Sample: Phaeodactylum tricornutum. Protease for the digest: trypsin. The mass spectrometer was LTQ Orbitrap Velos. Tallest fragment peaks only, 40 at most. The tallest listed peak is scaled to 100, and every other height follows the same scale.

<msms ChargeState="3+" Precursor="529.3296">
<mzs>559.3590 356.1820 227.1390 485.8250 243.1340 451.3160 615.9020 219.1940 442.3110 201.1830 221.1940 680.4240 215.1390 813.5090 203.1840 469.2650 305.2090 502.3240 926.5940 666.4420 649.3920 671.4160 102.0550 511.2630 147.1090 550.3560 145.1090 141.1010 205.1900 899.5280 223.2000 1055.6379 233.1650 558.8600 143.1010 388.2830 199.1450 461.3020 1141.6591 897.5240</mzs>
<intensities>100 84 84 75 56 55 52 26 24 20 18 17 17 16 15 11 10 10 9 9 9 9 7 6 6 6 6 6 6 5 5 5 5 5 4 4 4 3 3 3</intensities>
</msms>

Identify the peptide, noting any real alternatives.
(+42.01)-ALELFSK(+304.21)K(+304.21)
Probability correct: 0.99

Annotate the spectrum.
102.0550 [E immonium], 199.1450 [a(2)], 215.1390 [int(LE-CO)], 227.1390 [b(2)], 243.1340 [int(LE)], 305.2090 [tag ion], 356.1820 [b(3)], 442.3110 [y(2)^2], 451.3160 [y(1)], 469.2650 [b(4)], 485.8250 [y(3)^2], 550.3560 [y(4)-H2O^2], 559.3590 [y(4)^2], 615.9020 [y(5)^2], 671.4160 [y(6)-H2O^2], 680.4240 [y(6)^2]

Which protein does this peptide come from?
Uncharacterized protein (PTTT1_LOCUS13096, A0A8J9THS5), residues 2 to 9.